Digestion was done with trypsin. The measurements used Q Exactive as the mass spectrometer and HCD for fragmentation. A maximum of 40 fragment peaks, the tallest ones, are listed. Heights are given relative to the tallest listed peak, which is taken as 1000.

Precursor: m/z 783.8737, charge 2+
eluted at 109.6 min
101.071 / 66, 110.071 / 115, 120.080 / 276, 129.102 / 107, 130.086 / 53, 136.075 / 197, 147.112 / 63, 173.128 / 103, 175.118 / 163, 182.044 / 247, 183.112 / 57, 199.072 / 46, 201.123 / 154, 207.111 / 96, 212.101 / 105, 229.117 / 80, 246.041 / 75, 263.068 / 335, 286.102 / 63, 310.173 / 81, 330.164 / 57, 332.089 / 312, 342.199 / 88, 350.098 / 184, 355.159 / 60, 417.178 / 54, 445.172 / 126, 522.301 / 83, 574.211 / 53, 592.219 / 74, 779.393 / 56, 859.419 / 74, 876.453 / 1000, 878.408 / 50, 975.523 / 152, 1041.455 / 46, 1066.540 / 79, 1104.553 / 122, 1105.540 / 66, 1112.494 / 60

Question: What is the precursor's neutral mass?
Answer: Evaluating 2 × (m/z − 1.00728) gives 1565.733 Da.

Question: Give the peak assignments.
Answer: 175.118 y(1) +R; 522.301 y(4) +VFT; 779.393 y(7) +GAE; 876.453 y(8) +P; 975.523 y(9) +V; 1104.553 y(10) +E; 263.068 b(2) +DM[Oxidation]; 350.098 b(3) +S; 592.219 b(5) +LE; 859.419 y(8)-NH3; 199.072 b(2)-CH4SO; 286.102 b(3)-CH4SO; 332.089 b(3)-H2O; 445.172 b(4)-H2O; 574.211 b(5)-H2O; 173.128 SL-CO internal; 183.112 SL-H2O internal; 201.123 SL internal; 229.117 EV internal; 330.164 SLE internal; 342.199 LEV internal; 355.159 PGAE internal; 120.080 immonium F

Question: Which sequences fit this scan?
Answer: DM[Oxidation]SLEVPGAEVFTR [confident]

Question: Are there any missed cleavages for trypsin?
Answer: Zero missed sites.